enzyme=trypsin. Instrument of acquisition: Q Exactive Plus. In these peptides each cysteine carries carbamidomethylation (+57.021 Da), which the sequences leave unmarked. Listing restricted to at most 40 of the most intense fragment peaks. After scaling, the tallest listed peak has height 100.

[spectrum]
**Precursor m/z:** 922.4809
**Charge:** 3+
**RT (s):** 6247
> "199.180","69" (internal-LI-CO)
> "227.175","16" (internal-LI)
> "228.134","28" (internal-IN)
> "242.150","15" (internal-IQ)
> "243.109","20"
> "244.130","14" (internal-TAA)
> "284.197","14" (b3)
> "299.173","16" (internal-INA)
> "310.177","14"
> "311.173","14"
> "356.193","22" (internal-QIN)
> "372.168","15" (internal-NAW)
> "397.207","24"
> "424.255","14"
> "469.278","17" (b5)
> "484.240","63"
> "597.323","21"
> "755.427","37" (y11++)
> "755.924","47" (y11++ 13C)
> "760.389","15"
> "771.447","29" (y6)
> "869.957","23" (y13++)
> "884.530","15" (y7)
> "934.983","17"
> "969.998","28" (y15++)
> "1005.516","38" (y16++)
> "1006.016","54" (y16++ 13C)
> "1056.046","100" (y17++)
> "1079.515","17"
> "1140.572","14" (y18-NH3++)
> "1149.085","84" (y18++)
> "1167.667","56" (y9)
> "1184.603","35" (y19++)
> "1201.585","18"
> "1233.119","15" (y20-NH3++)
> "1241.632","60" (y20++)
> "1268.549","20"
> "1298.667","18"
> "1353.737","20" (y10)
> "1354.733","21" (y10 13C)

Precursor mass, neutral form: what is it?
Evaluating 3 × (m/z − 1.00728) gives 2764.421 Da.

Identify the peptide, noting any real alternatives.
1. GLINAWTAAENDRWPWIQINLQR	very high, 99%

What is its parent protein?
EGF like repeats and discoidin domains 3 (EDIL3, A0AC11CAJ0), residues 200 to 222.